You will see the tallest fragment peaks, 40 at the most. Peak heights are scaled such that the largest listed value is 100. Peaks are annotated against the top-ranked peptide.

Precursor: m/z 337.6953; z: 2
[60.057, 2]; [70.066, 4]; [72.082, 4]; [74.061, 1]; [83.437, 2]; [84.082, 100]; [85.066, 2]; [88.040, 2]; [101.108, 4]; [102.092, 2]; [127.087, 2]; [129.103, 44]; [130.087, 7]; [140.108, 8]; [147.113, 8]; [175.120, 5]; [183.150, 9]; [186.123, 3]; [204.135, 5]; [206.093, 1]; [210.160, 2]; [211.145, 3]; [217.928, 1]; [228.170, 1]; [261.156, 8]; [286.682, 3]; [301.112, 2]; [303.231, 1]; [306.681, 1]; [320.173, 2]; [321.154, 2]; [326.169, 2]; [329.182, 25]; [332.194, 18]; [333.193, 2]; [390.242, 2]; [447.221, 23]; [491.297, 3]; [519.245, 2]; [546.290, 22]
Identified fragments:
147.11	y1 +K
204.14	y2 +G
261.16	y3 +G
332.19	y4 +A
447.22	y5 +D
546.29	y6 +V
228.17	b2 +KV
129.10	y1-H2O
130.09	y1-NH3
186.12	y2-H2O
210.16	b2-H2O
211.15	b2-NH3
326.17	b3-NH3
101.11	a1
329.18	prec-NH3^2+
72.08	imm V
84.08	imm K-NH3
88.04	imm D
Candidates, best first: {"KVDAGGK": "99%"}
PTMs: none
Theoretical neutral mass: 673.3759 Da
Precursor mass error: +0.2 ppm
Explained intensity: 83%
Bond coverage: 6 of 6
Species: Homo sapiens

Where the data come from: The biological material was derived from Homo sapiens. Sample details: strain: U2OS; material: cells (histone gel bands from total extract). The digest was prepared with trypsin. Fragmentation was carried out by HCD, with Q Exactive HF as the instrument.